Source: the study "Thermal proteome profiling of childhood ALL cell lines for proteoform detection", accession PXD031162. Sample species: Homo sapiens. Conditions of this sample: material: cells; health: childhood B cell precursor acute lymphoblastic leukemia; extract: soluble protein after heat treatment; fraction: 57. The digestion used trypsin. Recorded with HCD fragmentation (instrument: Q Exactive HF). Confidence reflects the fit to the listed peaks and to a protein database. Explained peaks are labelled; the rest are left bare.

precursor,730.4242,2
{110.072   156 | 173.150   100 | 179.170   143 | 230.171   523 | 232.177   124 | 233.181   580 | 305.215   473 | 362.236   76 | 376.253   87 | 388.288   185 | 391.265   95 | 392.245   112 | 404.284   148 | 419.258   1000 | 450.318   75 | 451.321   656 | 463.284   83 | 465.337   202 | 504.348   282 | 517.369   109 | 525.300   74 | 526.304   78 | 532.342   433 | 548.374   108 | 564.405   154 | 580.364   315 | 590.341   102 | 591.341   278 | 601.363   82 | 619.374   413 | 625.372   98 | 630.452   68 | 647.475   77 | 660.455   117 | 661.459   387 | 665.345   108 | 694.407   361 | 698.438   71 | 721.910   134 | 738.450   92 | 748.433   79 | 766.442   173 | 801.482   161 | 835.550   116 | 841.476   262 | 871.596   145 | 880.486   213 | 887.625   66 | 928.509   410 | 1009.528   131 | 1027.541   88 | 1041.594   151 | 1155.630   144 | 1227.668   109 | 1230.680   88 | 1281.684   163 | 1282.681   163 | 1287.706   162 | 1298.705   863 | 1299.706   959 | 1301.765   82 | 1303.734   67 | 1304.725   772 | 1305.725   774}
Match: unidentified
Observed mass: 1458.834 Da